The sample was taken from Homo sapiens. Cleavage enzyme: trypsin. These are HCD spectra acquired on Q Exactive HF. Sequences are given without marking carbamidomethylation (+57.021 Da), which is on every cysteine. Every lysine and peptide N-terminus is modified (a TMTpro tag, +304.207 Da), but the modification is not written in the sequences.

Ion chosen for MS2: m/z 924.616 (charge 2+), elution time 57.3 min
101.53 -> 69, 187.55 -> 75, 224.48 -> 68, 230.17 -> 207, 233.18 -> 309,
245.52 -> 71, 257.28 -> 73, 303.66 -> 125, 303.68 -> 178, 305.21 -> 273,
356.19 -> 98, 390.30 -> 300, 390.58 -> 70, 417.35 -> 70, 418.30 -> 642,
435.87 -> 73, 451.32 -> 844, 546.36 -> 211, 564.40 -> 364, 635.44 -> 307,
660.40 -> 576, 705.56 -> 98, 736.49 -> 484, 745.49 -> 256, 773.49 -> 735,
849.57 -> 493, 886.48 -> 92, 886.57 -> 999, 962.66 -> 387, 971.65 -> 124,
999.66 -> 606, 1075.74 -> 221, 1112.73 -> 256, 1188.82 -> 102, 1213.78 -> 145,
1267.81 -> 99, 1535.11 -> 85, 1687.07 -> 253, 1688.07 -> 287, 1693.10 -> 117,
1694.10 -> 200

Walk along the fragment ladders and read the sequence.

A precursor at m/z 924.616 with charge 2+ means a neutral mass of 1847.217 Da.

y-ion series, C-terminus onward, starting at 19.018 (water plus a proton):
y1 451.32: +432.30 = K(+304.21)
y2 564.40: +113.08 = L/I
y3 635.44: +71.04 = A
y4 736.49: +101.05 = T
y5 849.57: +113.08 = L/I
y6 962.66: +113.09 = L/I
y7 1075.74: +113.08 = L/I
y8 1188.82: +113.08 = L/I
MH+ - last y ion: 659.40 = an unassigned stretch

The b series goes from the N-terminus, and its starting value is a proton (1.007):
b1 418.30: +417.29 = L/I with the terminal +304.21
b2 546.36: +128.06 = Q
b3 660.40: +114.04 = N
b4 773.49: +113.09 = L/I
b5 886.57: +113.08 = L/I
b6 999.66: +113.09 = L/I
b7 1112.73: +113.07 = L/I
b8 1213.78: +101.05 = T
From: last b ion; to: whole peptide (MH+ - H2O); difference: 616.43 = an unassigned stretch

For the matched peptide, LQNLLILTAIK, the calculated mass is 1847.211 Da. The mass differences alone cannot distinguish L from I.

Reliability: confident
Peaks accounted for: 451.32 = y1, 564.40 = y2, 635.44 = y3, 736.49 = y4, 849.57 = y5, 962.66 = y6, 1075.74 = y7, 1188.82 = y8, 418.30 = b1, 546.36 = b2, 660.40 = b3, 773.49 = b4, 886.57 = b5, 999.66 = b6, 1112.73 = b7, 1213.78 = b8, 390.30 = a1, 745.49 = a4, 356.19 = int QNL, 305.21 = cleaved tag